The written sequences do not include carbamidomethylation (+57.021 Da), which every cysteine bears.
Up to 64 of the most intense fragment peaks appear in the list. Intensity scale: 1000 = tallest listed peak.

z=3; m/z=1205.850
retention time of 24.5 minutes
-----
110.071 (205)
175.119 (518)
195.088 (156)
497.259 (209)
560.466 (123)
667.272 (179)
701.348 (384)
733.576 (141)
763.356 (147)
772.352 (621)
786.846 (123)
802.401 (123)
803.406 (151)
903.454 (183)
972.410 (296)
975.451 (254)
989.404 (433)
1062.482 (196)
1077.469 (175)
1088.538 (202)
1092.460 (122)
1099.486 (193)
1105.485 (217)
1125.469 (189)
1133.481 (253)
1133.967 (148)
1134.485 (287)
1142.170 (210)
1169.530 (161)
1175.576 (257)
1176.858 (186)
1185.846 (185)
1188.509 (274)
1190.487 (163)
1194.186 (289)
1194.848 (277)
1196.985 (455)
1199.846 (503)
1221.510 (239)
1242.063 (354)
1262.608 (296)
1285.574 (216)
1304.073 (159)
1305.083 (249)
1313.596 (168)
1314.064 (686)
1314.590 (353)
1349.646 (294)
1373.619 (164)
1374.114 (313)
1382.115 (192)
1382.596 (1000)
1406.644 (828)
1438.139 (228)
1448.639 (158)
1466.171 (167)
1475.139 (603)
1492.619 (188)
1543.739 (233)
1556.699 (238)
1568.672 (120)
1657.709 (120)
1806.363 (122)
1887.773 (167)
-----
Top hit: SSQSNYGQHGSGSSQSSGYGQ[Deamidated]HGSSSGQTTGFGQHR
Posterior probability: 80%
Runners-up: SSQSNYGQHGSGSSQSSGYGQHGSSSGQTTGFGQHR via the M+1 peak (10%); none of these (10%)
Either deamidation, or the instrument picked a heavier isotope.
From protein: Filaggrin-2 (FLG2, Q5D862) | Organism: Homo sapiens
Annotated peaks under the best match: y28++ (1382.60) | y14+ (1406.64) | y27++ (1314.06) | y15++ (772.35) | y30++ (1475.14) | y1+ (175.12) | precursor-H2O+++ (1199.85) | b9+ (989.40) | y6+ (701.35) | y25++ (1242.06) | y28-H2O++ isotope (1374.11) | b20++ (972.41) | y12+ (1262.61) | y13+ (1349.65) | b11+ isotope (1134.49) | y11+ (1175.58) | y19++ (975.45) | b11+ (1133.48) | y27-H2O++ (1305.08) | y31++ (1556.70) | y15+ (1543.74) | y29-NH3++ (1438.14) | y26++ (1285.57) | y4+ (497.26) | imm. H (110.07) | y10+ (1088.54) | y21++ (1062.48) | b23-NH3++ (1125.47) | b15+ (1492.62) | y8+ (903.45) | b6+ (667.27) | y28-H2O++ (1373.62) | b12+ (1190.49) | int. HG (195.09) | b23++ (1133.97) | y15-H2O++ (763.36) | y7+ (802.40)

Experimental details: The sample was obtained from Homo sapiens. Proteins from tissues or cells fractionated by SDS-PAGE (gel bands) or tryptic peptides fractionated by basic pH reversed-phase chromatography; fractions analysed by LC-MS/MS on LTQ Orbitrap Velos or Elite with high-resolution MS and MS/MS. Sample conditions: clinical group: histologically normal; time: adult; material: urinary bladder; extract: SDS-PAGE gel protein fractionation; method: gel fractionation, LTQ Orbitrap Elite; fraction: 01. The proteins underwent trypsin digestion. Fragmentation used: HCD.